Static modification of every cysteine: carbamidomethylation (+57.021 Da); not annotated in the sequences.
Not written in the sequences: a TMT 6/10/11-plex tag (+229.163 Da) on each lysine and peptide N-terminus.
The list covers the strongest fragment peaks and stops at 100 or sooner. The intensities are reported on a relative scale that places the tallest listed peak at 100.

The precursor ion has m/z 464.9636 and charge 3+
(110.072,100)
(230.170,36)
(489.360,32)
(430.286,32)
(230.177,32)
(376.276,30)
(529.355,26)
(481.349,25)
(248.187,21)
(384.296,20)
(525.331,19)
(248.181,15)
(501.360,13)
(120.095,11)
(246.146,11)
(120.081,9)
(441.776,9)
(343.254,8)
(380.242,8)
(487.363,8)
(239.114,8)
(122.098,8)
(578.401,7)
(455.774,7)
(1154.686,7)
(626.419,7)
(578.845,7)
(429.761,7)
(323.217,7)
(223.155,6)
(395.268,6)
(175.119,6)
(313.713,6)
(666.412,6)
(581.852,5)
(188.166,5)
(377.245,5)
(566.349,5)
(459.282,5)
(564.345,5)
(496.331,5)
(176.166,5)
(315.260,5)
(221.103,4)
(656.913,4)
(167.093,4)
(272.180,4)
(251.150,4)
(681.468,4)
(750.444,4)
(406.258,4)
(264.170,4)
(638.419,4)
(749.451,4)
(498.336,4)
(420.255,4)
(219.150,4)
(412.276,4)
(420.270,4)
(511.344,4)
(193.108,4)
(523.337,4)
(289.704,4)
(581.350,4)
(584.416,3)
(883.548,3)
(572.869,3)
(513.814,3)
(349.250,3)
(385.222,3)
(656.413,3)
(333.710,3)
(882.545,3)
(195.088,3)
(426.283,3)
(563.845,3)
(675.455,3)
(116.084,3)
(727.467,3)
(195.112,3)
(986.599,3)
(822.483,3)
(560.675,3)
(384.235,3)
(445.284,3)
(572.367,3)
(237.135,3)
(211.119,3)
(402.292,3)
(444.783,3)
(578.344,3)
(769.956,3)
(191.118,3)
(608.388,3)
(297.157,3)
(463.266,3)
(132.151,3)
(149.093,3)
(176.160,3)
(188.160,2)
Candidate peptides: {"LSVHTHLK": 0.99}
Formula: C58[13C]8H111N15[15N]2O15; Share of listed intensity explained: 42%; Protein match: WASH complex subunit 4 (WASHC4, Q2M389); Protein positions: 686-693
Marked peaks:
376.276	y(1)
489.360	y(2)
626.419	y(3)
313.713	y(3)²⁺
727.467	y(4)
343.254	b(1)
430.286	b(2)
529.355	b(3)
666.412	b(4)
333.710	b(4)²⁺
384.235	b(5)²⁺
412.276	b(2)-H2O
511.344	b(3)-H2O
749.451	b(5)-H2O
315.260	a(1)
402.292	a(2)
501.360	a(3)
638.419	a(4)
459.282	precursor-NH3³⁺
110.072	immonium H
230.170	tag ion

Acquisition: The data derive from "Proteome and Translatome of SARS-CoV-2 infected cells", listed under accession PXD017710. Origin (species): Homo sapiens. The sample: run type: fraction series; material: cells; fraction: 8. The enzyme used for digestion was trypsin. Tandem mass spectra were obtained on Q Exactive HF by means of HCD fragmentation.